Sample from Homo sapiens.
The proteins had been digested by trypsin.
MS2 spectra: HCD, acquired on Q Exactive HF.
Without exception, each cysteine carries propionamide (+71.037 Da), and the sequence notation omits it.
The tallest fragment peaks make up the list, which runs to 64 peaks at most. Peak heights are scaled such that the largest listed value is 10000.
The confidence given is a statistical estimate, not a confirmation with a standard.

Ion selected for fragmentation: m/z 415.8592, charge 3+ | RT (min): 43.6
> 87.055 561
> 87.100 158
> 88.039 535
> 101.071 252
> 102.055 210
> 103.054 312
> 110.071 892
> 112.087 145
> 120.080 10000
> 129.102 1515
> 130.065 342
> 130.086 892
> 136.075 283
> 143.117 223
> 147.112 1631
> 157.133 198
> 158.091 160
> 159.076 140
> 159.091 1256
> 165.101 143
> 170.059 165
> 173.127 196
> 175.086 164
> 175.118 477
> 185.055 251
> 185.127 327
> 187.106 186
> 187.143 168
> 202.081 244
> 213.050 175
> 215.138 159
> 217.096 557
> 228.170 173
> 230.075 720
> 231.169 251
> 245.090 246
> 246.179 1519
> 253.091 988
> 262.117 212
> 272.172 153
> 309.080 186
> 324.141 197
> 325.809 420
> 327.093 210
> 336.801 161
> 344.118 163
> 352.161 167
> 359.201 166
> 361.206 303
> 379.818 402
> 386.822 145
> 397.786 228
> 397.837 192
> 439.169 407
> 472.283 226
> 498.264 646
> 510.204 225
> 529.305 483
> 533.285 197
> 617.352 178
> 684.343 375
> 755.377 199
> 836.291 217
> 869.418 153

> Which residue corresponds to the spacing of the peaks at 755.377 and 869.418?
The distance between the peaks is 114.041, which fits the residue mass of asparagine (N), 114.043.

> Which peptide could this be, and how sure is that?
FNDNAWHDVK (very strong)

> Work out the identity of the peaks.
y1 at 147.112; y2 at 246.179; y3 at 361.206; y4 at 498.264; y5 at 684.343; y6 at 755.377; y7 at 869.418; b2 at 262.117; y1-H2O at 129.102; y1-NH3 at 130.086; y2-H2O at 228.170; b2-NH3 at 245.090; ND-CO internal at 202.081; ND internal at 230.075; HD internal at 253.091; WH internal at 324.141; NDN internal at 344.118; HDV internal at 352.161; WHD internal at 439.169; AWHD internal at 510.204; imm. N at 87.055; imm. D at 88.039; imm. H at 110.071; imm. F at 120.080; imm. W at 159.091

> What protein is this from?
Neurexin-3 (NRXN3, Q9Y4C0), residues 337 to 346; number of other genes with the same peptide: 1.